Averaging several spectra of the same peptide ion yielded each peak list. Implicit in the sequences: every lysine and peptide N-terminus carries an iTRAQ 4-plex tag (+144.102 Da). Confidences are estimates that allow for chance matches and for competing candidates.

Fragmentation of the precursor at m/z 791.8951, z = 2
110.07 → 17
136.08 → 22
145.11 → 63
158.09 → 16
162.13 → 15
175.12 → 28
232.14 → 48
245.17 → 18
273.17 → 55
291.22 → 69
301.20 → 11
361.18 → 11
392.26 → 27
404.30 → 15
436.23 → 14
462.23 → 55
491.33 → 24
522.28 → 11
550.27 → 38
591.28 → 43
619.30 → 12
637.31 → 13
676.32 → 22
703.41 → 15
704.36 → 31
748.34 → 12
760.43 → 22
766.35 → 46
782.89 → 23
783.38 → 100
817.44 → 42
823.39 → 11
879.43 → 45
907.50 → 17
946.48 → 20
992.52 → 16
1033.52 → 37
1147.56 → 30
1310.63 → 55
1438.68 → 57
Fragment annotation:
175.12 y1 +R
232.14 y2 +G
361.18 y3 +E
462.23 y4 +T
591.28 y5 +E
704.36 y6 +I
817.44 y7 +L
946.48 y8 +E
1033.52 y9 +S
1147.56 y10 +N
1310.63 y11 +Y
273.17 b1 +Q
436.23 b2 +Y
550.27 b3 +N
637.31 b4 +S
766.35 b5 +E
879.43 b6 +L
992.52 b7 +I
158.09 y1-NH3
619.30 b4-H2O
748.34 b5-H2O
245.17 a1
522.28 a3
782.89 precursor-H2O++
783.38 precursor-NH3++
136.08 immonium Y
145.11 intact tag
Proposed peptide: QYNSELIETEGR
Reliability: 99%
PTMs: only the fixed ones; Molecular formula: C64[13C]3H107N18[15N]O25; Theoretical neutral mass: 1581.7756 Da; Share of listed intensity explained: 74%; Residues the ladder does not order: none

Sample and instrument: The sample originates from Plasmodium falciparum. Ions fragmented via HCD.